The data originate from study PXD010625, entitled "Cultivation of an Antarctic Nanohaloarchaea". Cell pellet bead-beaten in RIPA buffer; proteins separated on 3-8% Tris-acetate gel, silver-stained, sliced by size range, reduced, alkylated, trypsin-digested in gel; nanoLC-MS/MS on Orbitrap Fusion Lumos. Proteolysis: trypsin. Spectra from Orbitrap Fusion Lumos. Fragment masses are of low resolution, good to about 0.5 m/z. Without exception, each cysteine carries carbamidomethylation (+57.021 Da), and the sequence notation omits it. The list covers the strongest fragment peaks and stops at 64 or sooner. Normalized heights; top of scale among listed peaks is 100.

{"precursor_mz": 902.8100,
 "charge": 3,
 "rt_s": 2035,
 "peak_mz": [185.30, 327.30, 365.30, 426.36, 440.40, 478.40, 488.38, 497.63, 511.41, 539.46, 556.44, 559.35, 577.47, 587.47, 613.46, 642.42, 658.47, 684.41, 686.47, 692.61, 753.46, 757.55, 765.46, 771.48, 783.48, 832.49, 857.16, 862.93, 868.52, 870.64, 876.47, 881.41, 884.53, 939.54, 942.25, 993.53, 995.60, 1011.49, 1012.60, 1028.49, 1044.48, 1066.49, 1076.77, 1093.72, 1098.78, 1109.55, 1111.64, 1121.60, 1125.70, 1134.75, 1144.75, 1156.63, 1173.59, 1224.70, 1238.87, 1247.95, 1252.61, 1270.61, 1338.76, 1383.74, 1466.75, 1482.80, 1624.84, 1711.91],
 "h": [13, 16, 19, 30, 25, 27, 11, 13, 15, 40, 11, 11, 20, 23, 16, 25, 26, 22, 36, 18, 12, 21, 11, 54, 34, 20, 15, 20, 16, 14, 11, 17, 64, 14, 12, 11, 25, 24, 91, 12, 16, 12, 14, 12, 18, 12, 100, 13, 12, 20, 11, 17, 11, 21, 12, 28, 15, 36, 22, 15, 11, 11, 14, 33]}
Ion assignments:
185.30,a2
440.40,y4
556.44,y10++
642.42,y6
684.41,a7
753.46,y7-H2O
771.48,y7
832.49,y24+++
868.52,a9
884.53,y8
995.60,b10
1012.60,y9
1093.72,y10-H2O
1111.64,y10
1121.60,b12-H2O
1134.75,y22++
1224.70,y11
1247.95,y24++
1338.76,y12
1466.75,y13
1482.80,b15
1624.84,y15
1711.91,y16
Possible identities:
  LVPEN(+0.98)GTLAVSGTQNIVQIETTHAGR: more likely than not
  LVPENGTLAVSGTQNIVQIETTHAGR as its M+1 isotope: less likely
The 1 Da shift has two readings: isotope or deamidation.
Neutral mass: 2705.408 Da